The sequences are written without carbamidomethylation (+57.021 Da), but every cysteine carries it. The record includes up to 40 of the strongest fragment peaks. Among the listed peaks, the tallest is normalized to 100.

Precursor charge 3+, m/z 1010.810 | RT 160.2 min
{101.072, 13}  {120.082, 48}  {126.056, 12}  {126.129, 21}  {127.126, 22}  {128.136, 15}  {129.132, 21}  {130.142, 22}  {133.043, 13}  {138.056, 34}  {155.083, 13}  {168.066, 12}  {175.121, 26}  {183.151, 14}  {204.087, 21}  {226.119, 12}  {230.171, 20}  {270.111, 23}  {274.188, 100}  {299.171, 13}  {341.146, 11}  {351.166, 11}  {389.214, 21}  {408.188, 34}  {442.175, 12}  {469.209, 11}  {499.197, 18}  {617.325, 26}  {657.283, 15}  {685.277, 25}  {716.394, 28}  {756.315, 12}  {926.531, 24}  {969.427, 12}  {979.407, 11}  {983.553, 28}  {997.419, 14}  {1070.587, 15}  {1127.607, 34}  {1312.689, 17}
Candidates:
  [+42.0106]-QLGCGWAMSAPGNAQFGQGSGPIVLDDVR [0.90]
Chemical formula: C130H200N38O42S2 | Intensity explained: 49% | Cleavages seen: 10 of 28 | Observed mass: 3029.408 Da
Assigned peaks: imm(Q) 101.072, imm(F) 120.082, imm(C(cam)) 133.043, internal PG 155.083, y1 175.121, internal APG 226.119, y2 274.188, y3 389.214, y5 617.325, y6 716.394, y8 926.531, y9 983.553, y10 1070.587, y11 1127.607, y13 1312.689

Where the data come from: Sample: Homo sapiens. Recorded for this sample: material: induced sputum supernatant. The protease here was trypsin. Fragmentation method: HCD.